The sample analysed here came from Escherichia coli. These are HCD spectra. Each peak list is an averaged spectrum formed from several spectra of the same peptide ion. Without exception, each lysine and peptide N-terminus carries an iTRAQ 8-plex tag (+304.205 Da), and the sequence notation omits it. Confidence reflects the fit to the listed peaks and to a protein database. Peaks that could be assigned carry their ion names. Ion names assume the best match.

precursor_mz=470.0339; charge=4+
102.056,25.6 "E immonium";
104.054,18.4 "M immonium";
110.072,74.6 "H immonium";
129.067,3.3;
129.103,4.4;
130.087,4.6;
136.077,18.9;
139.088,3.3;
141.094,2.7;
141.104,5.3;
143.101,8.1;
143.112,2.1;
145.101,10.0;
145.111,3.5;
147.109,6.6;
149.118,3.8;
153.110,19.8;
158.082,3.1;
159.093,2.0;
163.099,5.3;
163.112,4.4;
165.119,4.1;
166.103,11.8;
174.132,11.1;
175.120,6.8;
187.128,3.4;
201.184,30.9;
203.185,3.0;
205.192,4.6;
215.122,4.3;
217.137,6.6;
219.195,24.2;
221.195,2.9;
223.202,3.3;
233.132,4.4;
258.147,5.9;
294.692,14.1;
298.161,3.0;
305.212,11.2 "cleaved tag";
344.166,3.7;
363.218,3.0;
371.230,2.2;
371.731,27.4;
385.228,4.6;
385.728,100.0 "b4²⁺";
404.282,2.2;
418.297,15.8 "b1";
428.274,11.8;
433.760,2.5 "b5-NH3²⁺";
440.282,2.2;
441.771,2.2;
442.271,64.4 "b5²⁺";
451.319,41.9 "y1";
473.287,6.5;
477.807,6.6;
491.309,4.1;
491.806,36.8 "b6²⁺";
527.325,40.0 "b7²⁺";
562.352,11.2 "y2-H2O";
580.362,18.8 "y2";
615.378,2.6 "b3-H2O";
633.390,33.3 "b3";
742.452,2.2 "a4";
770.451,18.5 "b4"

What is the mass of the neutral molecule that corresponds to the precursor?
In daltons, 1876.106, from (m/z − 1.00728) × 4.

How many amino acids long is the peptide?
It contains 11 residues.

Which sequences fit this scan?
ITNHLVAMIEK - 99%

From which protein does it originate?
Bifunctional aspartokinase/homoserine dehydrogenase 1 (thrA, P00561), residues 43 to 53.

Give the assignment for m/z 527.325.
The ion at m/z 527.325 is b7²⁺, corresponding to the first 7 residues (ITNHLVA), charge 2+.

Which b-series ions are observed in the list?
b1, b3, b4, b5, b6 and b7.

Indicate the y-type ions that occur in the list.
y1 and y2.